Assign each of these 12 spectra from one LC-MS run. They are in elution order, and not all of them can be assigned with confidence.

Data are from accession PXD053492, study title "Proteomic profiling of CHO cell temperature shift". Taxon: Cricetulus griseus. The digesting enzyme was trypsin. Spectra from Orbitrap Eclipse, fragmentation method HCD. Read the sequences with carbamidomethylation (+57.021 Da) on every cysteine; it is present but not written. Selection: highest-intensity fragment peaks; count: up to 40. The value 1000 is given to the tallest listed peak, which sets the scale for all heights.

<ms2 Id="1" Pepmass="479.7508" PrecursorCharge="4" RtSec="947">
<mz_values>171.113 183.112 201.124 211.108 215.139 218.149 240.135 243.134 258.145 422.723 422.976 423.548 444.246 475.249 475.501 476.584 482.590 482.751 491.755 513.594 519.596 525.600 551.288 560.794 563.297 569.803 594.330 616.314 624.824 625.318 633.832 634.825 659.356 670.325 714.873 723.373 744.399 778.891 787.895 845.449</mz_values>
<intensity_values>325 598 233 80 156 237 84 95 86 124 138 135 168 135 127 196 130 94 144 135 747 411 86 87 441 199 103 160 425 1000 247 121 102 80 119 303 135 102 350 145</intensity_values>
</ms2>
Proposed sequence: EVIEEEKTKEEKPEAK, 90%
Mods: none
Monoisotopic mass: 1914.9786 Da
Error: -2.3 ppm
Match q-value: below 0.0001
Precursor neutral mass: 1914.974 Da
Residues the ladder does not order: E1-V2, K7-K12, P13-E14, A15-K16
Peak assignments: 201.124 -> a2, 211.108 -> b2-H2O, 218.149 -> y2, 422.723 -> y14 4+, 422.976 -> y14 4+ 13C, 444.246 -> y4, 475.249 -> precursor-H2O 4+, 475.501 -> precursor-NH3 4+, 482.590 -> y12 3+, 525.600 -> y13 3+, 563.297 -> y14 3+, 594.330 -> y10 2+, 714.873 -> y12-NH3 2+, 723.373 -> y12 2+, 778.891 -> y13-H2O 2+, 787.895 -> y13 2+

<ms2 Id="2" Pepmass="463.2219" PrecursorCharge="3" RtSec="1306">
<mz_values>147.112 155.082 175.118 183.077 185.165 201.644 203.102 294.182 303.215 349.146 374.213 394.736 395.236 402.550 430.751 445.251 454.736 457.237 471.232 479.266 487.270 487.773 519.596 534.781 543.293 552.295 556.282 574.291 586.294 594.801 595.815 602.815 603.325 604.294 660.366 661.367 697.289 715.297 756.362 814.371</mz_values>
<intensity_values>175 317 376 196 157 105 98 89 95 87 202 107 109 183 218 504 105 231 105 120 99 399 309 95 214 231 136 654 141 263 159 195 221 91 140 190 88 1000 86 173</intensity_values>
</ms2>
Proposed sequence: QRADEDVEAAQR, 99%
Mods: none
Monoisotopic mass: 1386.6488 Da
Error: -3.5 ppm
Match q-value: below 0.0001
Precursor neutral mass: 1386.644 Da
Residues the ladder does not order: Q1-D4, E5-D6, A10-Q11
Peak assignments: 175.118 -> y1, 349.146 -> b6-H2O 2+, 374.213 -> y3, 445.251 -> y4, 471.232 -> b4, 556.282 -> y5-H2O, 574.291 -> y5, 697.289 -> b6-H2O, 715.297 -> b6, 814.371 -> b7

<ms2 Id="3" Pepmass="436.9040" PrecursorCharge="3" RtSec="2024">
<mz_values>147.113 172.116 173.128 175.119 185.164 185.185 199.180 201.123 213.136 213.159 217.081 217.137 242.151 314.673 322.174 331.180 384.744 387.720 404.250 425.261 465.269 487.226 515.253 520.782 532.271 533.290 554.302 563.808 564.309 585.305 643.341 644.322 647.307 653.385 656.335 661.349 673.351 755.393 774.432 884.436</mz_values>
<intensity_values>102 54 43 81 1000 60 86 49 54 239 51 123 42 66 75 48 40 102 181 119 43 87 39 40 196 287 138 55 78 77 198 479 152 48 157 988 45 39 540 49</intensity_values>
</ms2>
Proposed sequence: AIRDEAVEHIR, 90%
Mods: none
Monoisotopic mass: 1307.6946 Da
Error: -3.4 ppm
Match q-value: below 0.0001
Precursor neutral mass: 1307.690 Da
Residues the ladder does not order: A1-E5, H9-I10
Peak assignments: 175.119 -> y1, 213.136 -> y3 2+, 425.261 -> y3, 554.302 -> y4, 585.305 -> b5, 653.385 -> y5, 656.335 -> b6, 755.393 -> b7, 884.436 -> b8
Likely interfering peptide: VLQESGLK [z=2] - 147.113 -> y1, 213.159 -> b2, 404.250 -> y4, 533.290 -> y5, 661.349 -> y6, 774.432 -> y7

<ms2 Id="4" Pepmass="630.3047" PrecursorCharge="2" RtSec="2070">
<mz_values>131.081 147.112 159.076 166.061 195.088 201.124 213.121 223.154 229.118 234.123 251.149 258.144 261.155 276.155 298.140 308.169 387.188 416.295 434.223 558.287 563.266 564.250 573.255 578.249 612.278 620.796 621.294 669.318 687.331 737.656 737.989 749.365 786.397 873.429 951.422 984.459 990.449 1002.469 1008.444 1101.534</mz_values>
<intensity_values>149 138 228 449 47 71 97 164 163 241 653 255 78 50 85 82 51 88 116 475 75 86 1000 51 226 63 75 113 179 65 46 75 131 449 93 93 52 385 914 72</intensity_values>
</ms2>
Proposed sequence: SAVESVEPAENK, 99%
Mods: none
Monoisotopic mass: 1258.6041 Da
Error: -7.3 ppm
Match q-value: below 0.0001
Precursor neutral mass: 1258.595 Da
Residues the ladder does not order: S1-A2, P8-E10
Peak assignments: 131.081 -> a2, 147.112 -> y1, 159.076 -> b2, 258.144 -> b3, 261.155 -> y2, 298.140 -> int(EPA), 387.188 -> b4, 558.287 -> y5, 669.318 -> y6-H2O, 687.331 -> y6, 786.397 -> y7, 873.429 -> y8, 984.459 -> y9-H2O, 1002.469 -> y9, 1101.534 -> y10

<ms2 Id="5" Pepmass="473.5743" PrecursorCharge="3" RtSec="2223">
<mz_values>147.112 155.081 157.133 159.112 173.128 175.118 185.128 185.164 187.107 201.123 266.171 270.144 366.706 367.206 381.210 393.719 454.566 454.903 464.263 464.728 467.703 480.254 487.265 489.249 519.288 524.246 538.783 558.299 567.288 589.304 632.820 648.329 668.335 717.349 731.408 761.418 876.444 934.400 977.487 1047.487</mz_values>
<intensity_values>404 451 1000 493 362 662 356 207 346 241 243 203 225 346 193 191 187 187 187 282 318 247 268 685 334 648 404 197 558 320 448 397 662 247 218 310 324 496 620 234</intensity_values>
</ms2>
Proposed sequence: GPSTVTDLEESKR, 99%
Mods: none
Monoisotopic mass: 1417.7049 Da
Error: -2.7 ppm
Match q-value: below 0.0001
Precursor neutral mass: 1417.701 Da
Residues the ladder does not order: E10-K12
Peak assignments: 155.081 -> b2, 175.118 -> y1, 381.210 -> y6 2+, 454.566 -> y12 3+, 454.903 -> y12 3+ 13C, 489.249 -> y8 2+, 519.288 -> y4, 538.783 -> y9 2+, 589.304 -> y10 2+, 632.820 -> y11 2+, 648.329 -> y5, 761.418 -> y6, 876.444 -> y7, 977.487 -> y8

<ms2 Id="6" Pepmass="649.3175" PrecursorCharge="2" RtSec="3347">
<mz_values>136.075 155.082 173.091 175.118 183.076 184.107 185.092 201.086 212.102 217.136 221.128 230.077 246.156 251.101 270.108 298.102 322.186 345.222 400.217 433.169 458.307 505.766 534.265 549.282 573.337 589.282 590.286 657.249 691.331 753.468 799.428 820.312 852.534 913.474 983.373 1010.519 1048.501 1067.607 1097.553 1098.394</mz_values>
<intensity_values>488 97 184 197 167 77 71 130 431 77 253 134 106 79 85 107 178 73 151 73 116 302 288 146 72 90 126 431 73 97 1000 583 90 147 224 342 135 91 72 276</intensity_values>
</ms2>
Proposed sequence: EASPNPEDGIIR, 99%
Mods: none
Monoisotopic mass: 1296.6310 Da
Error: -8.1 ppm
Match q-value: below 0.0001
Precursor neutral mass: 1296.620 Da
Residues the ladder does not order: E1-A2, P6-E7, G9-I11
Peak assignments: 173.091 -> a2, 175.118 -> y1, 183.076 -> b2-H2O, 201.086 -> b2, 270.108 -> b3-H2O, 400.217 -> y7 2+, 458.307 -> y4, 505.766 -> y9 2+, 549.282 -> y10 2+, 573.337 -> y5, 799.428 -> y7, 913.474 -> y8, 1010.519 -> y9, 1097.553 -> y10

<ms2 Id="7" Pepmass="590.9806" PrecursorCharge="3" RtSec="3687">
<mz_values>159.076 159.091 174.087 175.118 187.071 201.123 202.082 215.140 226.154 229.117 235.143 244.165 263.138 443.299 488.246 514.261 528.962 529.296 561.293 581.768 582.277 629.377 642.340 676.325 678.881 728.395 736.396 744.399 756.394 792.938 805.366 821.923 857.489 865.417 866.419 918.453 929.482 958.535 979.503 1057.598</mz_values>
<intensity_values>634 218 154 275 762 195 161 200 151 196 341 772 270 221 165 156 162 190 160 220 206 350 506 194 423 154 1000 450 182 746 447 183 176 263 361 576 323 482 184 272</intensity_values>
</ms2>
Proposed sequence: KMLDPEKPQLGMIDR, 90%
Mods: none
Monoisotopic mass: 1769.9168 Da
Error: +1.8 ppm
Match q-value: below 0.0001
Precursor neutral mass: 1769.920 Da
Residues the ladder does not order: L3-D4, P5-E6, P8-D14
Peak assignments: 175.118 -> y1, 488.246 -> b4, 529.296 -> y9 2+, 642.340 -> y11 2+, 756.394 -> y13 2+, 821.923 -> y14 2+, 929.482 -> y8, 1057.598 -> y9

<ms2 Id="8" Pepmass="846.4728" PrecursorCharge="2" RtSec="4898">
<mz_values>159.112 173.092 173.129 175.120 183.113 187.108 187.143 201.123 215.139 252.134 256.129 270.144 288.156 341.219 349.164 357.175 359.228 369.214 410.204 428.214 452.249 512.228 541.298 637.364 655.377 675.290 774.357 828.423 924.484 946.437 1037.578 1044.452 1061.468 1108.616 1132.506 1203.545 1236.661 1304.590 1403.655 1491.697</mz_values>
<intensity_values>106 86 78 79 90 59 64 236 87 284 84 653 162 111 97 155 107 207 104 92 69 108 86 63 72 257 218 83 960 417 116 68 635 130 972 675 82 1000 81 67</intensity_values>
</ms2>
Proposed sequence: TLLQQALPPEAQQVR, 90%
Mods: none
Monoisotopic mass: 1690.9366 Da
Error: -3.3 ppm
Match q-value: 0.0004
Precursor neutral mass: 1690.931 Da
Residues the ladder does not order: T1-L2, L3-Q4, P8-V14
Peak assignments: 175.120 -> y1, 187.143 -> a2, 215.139 -> b2, 637.364 -> b6-H2O, 655.377 -> b6, 924.484 -> y8, 1037.578 -> y9, 1108.616 -> y10, 1236.661 -> y11

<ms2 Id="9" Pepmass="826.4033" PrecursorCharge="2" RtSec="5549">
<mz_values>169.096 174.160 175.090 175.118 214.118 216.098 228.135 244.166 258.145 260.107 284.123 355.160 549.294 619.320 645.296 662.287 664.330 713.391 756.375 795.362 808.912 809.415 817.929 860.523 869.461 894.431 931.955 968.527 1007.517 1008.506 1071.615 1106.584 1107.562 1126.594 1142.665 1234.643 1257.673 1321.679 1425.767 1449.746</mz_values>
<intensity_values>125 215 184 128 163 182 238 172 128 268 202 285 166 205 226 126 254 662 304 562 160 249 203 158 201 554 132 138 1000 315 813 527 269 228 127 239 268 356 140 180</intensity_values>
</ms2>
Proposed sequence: AMGASQVLVMDLSSSR, 99%
Mods: none
Monoisotopic mass: 1650.8069 Da
Error: -9.0 ppm
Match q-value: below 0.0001
Precursor neutral mass: 1650.792 Da
Residues the ladder does not order: A1-M2, L12-S15
Peak assignments: 175.090 -> a2, 175.118 -> y1, 216.098 -> int(SQ), 260.107 -> b3, 549.294 -> y5, 645.296 -> b7, 664.330 -> y6, 795.362 -> y7, 894.431 -> y8, 1007.517 -> y9, 1106.584 -> y10, 1234.643 -> y11, 1321.679 -> y12, 1449.746 -> y14
Likely interfering peptide: LNPADAPNPVVFVATK [z=2] - 228.135 -> b2, 860.523 -> y8, 1071.615 -> y10, 1257.673 -> y12, 1425.767 -> y14

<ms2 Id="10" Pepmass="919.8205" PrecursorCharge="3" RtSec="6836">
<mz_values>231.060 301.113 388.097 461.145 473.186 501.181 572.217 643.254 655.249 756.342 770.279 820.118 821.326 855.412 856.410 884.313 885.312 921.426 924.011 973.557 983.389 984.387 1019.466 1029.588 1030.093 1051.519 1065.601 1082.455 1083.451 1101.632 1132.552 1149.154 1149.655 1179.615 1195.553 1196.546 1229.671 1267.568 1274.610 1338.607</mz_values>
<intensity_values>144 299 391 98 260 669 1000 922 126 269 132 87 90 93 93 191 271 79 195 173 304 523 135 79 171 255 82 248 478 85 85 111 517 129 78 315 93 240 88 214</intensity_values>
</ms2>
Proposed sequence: NGECPAALVGGINVLLKPNTSVQFMK, 60%
Precursor neutral mass: 2756.440 Da
Peak assignments: 301.113 -> b3, 461.145 -> b4, 1029.588 -> y19 2+, 1030.093 -> y19 2+ 13C, 1051.519 -> y9, 1149.154 -> y22 2+, 1179.615 -> y10

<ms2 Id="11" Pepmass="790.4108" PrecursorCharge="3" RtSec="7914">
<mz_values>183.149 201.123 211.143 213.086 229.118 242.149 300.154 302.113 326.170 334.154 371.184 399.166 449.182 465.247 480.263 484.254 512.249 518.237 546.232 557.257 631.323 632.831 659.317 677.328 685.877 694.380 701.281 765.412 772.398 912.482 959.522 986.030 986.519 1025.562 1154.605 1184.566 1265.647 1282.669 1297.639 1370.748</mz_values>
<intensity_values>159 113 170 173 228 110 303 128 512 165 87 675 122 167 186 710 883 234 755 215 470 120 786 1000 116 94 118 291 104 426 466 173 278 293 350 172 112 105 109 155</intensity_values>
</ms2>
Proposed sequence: LSAEHEDFIAALIPEVILCTK, 90%
Mods: only the fixed ones
Monoisotopic mass: 2368.2348 Da
Error: -10.2 ppm
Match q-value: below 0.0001
Precursor neutral mass: 2368.211 Da
Residues the ladder does not order: L1-S2, A3-E6, D7-A10, P14-K21
Peak assignments: 201.123 -> b2, 334.154 -> b6 2+, 480.263 -> y8 2+, 557.257 -> b10 2+, 959.522 -> y8, 1184.566 -> b11, 1297.639 -> b12

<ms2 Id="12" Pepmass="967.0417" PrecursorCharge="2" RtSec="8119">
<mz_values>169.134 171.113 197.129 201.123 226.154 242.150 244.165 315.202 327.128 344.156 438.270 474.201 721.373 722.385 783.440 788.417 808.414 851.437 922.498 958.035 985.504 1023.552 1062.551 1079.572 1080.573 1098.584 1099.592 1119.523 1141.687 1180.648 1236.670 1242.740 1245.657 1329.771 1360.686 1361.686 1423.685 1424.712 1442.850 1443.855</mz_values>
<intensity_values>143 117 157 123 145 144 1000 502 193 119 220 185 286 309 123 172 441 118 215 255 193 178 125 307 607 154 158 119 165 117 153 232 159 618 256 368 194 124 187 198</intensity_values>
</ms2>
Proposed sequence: QSGAFLSTSEALILQLVR, 90%
Mods: none
Monoisotopic mass: 1932.0680 Da
Error: +0.4 ppm
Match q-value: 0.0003
Precursor neutral mass: 1932.069 Da
Residues the ladder does not order: Q1-A4, S9-R18
Peak assignments: 327.128 -> b4-NH3, 344.156 -> b4, 474.201 -> b5-NH3, 958.035 -> precursor-H2O 2+, 1141.687 -> y10, 1242.740 -> y11, 1329.771 -> y12, 1442.850 -> y13, 1443.855 -> y13 13C
Likely interfering peptide: LGAPVSSGLSDLFDLTSGVGTLSGSYVAPK [z=3] - 171.113 -> b2, 242.150 -> b3, 244.165 -> y2, 315.202 -> y3, 438.270 -> b5, 808.414 -> y8, 1079.572 -> y11